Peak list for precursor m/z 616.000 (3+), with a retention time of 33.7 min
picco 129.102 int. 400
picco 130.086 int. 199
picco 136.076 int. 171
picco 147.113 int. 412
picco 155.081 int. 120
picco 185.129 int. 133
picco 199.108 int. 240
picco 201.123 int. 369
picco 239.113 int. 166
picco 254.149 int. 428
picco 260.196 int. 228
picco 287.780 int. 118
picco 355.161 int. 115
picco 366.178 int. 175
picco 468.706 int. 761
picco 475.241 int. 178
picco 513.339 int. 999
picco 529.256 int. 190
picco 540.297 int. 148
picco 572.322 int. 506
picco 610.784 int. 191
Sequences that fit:
1. VEHVTHPEQYIPGVLK (prob. 0.90)
Formula: C85H132N22O24 | Share of listed intensity explained: 78% | Bonds covered: 7 of 15 | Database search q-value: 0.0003 | Organism: Saccharomyces cerevisiae | Neutral mass: 1844.978 Da
Peak labels: 129.102 y1-18; 130.086 y1-17; 136.076 immonium Y; 147.113 y1; 155.081 PG internal; 201.123 a2; 239.113 TH internal; 254.149 PGV internal; 260.196 y2; 355.161 PEQ internal; 366.178 b3; 475.241 HVTH internal; 513.339 y5; 529.256 b9^2; 572.322 y10^2; 610.784 b10^2

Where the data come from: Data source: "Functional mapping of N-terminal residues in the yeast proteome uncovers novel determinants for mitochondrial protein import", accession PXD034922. The sample material stems from Saccharomyces cerevisiae. Experimental condition: strain: BY4741; material: cells; genotype: ARD1-protein A tagged; treatment: bait Ard1p (NatA); extract: IgG affinity purification of translating ribosomes (sel-TRAP). Proteins were digested with trypsin. Data were collected with HCD fragmentation on Q Exactive.